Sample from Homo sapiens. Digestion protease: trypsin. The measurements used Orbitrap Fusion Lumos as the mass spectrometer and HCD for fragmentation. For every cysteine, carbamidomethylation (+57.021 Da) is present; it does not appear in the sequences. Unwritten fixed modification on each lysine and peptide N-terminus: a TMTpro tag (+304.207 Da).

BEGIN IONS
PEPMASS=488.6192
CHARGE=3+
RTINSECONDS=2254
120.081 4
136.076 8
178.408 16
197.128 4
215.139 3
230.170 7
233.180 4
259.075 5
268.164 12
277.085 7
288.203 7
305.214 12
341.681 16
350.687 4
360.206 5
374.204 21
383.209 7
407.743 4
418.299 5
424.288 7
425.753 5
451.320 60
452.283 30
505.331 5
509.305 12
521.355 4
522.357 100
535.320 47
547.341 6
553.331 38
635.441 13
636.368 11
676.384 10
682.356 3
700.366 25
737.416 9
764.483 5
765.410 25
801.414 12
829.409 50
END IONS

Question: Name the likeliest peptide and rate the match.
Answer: FTM(+15.99)ELAK
ID confidence: confident

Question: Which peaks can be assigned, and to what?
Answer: y2 522.357, y1 451.320, b4 829.409, b2-H2O 535.320, b2 553.331, b1 452.283, b4-CH4SO 765.410, b3 700.366, y3 635.441, cleaved tag 305.214, a4 801.414, b3-CH4SO 636.368, internal M(+15.99)E 277.085, a1 424.288, internal M(+15.99)E-H2O 259.075, y4 764.483, y2-NH3 505.331, imm(F) 120.081, b3-H2O 682.356

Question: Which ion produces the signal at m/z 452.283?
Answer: Peak at m/z 452.283, assigned b1: the first residue (F), charge 1+.

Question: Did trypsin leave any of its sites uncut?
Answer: None present.